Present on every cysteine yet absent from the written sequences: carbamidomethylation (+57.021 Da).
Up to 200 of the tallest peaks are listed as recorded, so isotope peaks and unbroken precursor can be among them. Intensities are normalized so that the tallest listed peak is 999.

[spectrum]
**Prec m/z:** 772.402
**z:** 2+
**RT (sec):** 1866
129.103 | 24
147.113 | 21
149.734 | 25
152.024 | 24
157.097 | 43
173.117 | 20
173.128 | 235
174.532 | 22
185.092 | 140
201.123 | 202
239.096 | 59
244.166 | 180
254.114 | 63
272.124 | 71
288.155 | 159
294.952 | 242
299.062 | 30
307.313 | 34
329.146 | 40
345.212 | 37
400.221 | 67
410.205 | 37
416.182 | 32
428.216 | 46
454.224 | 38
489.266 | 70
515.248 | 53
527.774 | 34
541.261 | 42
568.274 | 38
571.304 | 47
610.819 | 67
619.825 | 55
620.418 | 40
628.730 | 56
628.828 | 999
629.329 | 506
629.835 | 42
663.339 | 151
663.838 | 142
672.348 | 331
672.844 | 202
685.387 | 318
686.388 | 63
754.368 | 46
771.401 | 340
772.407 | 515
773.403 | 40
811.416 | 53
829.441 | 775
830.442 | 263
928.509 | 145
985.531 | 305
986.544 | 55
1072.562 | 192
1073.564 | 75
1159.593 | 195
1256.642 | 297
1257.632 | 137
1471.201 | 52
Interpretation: SLSPSSGVGSPVSGTPK
Probability correct: 99%
Mods: none
Elemental formula: C65H110N18O25
Matched intensity: 76%
Backbone bonds with an ion: 12 of 16
Protein: Dual specificity protein phosphatase 10 (DUSP10, Q9Y6W6)
Position in protein: 126-142
Taxon: Homo sapiens
Residues the ladder does not order: S1-L2, G9-S10, P11-V12, S13-G14
Explained peaks: 628.828 -> y14 2+ | 829.441 -> y9 | 629.329 -> y14 2+ 13C | 672.348 -> y15 2+ | 685.387 -> y7 | 985.531 -> y11 | 1256.642 -> y14 | 830.442 -> y9 13C | 173.128 -> a2 | 672.844 -> y15 2+ 13C | 201.123 -> b2 | 1159.593 -> y13 | 1072.562 -> y12 | 244.166 -> y2 | 288.155 -> b3 | 663.339 -> y15-H2O 2+ | 928.509 -> y10 | 663.838 -> y15-H2O 2+ 13C | 185.092 -> internal-SP | 1073.564 -> y12 13C | 272.124 -> internal-SPS | 489.266 -> y5 | 254.114 -> internal-SPS-H2O | 686.388 -> y7 13C | 619.825 -> y14-H2O 2+ | 571.304 -> y6-NH3 | 428.216 -> internal-PSSGV | 754.368 -> b9-H2O | 157.097 -> internal-GV | 629.835 -> y14 2+ 13C2 | 541.261 -> b6-H2O | 329.146 -> internal-PSSG | 454.224 -> b5-H2O | 345.212 -> y3 | 527.774 -> y12-H2O 2+ | 129.103 -> y1-H2O | 147.113 -> y1

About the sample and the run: The sample analysed here came from Homo sapiens. Fragmentation was carried out by HCD.